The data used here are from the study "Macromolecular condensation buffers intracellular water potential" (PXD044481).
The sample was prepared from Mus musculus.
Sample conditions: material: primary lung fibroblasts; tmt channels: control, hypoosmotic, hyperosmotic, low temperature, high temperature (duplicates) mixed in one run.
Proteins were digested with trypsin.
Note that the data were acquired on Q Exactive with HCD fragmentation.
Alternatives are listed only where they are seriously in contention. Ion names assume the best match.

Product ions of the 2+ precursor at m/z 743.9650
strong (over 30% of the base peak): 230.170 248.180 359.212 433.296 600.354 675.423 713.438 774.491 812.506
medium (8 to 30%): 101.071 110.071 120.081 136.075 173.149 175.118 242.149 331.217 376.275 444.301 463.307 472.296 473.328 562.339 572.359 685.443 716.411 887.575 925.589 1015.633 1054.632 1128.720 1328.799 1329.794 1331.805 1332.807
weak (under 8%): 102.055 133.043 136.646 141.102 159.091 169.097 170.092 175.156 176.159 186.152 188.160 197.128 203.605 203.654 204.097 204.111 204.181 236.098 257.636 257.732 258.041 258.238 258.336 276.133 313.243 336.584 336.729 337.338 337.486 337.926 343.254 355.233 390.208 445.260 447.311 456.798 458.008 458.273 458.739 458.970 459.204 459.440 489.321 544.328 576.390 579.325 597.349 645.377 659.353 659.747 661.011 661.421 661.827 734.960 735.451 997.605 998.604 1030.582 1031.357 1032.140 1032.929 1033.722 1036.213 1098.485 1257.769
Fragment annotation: {"376.275": "y1 +K[TMT6plex]", "433.296": "y2 +G", "562.339": "y3 +E", "675.423": "y4 +L", "774.491": "y5 +V", "887.575": "y6 +I", "1015.633": "y7 +Q", "1128.720": "y8 +I", "359.212": "b1 +[TMT6plex]-E", "472.296": "b2 +I", "600.354": "b3 +Q", "713.438": "b4 +I", "812.506": "b5 +V", "925.589": "b6 +L", "1054.632": "b7 +E", "544.328": "y3-H2O", "998.604": "y7-NH3", "331.217": "a1", "444.301": "a2", "572.359": "a3", "685.443": "a4", "734.960": "precursor-H2O 2+", "735.451": "precursor-NH3 2+", "242.149": "internal IQ", "355.233": "internal IQI", "101.071": "imm(Q)", "102.055": "imm(E)", "230.170": "intact tag"}
Ranking:
#1 [TMT6plex]-EIQIVLEGK[TMT6plex] - 0.99
Modified residues: a TMT 6/10/11-plex tag on the N-terminus and a TMT 6/10/11-plex tag on K9; Formula: C62[13C]8H121N13[15N]2O19; Precursor mass error: -1.2 ppm; Matched intensity: 62%; Cleavages seen: 8 of 8; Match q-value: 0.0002; Protein: ATP-dependent zinc metalloprotease YME1L1 (Yme1l1, O88967); Measured neutral mass: 1485.915 Da; Residues the ladder does not order: none